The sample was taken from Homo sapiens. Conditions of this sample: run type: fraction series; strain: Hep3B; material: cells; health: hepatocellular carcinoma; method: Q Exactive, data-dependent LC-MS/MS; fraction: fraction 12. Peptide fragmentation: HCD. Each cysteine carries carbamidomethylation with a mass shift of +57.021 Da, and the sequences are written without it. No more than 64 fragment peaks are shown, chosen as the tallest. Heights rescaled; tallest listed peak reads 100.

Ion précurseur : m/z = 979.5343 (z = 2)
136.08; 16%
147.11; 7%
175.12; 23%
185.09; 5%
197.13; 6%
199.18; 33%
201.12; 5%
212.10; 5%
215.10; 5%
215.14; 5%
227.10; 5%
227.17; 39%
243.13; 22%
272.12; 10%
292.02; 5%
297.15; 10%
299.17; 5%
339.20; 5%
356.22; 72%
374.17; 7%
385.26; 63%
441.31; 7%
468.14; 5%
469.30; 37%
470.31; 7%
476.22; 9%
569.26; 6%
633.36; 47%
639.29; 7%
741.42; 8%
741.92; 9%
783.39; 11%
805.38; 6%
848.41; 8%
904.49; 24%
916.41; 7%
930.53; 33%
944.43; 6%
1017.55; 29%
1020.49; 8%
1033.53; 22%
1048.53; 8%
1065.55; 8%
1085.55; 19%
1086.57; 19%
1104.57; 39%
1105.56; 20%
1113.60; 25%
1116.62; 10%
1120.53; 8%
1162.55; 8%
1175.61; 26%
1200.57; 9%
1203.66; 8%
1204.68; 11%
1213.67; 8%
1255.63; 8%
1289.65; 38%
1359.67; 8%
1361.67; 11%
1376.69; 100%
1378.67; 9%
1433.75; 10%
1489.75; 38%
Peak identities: 175.12 (y1), 385.26 (y3), 741.42 (y6), 904.49 (y7), 1033.53 (y8), 1104.57 (y9), 1175.61 (y10), 1289.65 (y11), 1376.69 (y12), 1489.75 (y13), 227.17 (b2), 356.22 (b3), 469.30 (b4), 1086.57 (y9-H2O), 1359.67 (y12-NH3), 199.18 (a2), 201.12 (internal-IS), 215.14 (internal-IE-CO), 243.13 (internal-IE), 272.12 (internal-AAE), 136.08 (imm. Y)
Candidates:
1. LIEIISNAAEYENIPIR - 0.99
Mods: none
Elemental formula: C88H144N22O28
Monoisotopic mass: 1957.0520 Da
Mass error: +1.0 ppm
Intensity explained: 59%
From protein: U5 small nuclear ribonucleoprotein 200 kDa helicase (SNRNP200, O75643)
Position in protein: 1845-1861
Precursor neutral mass: 1957.054 Da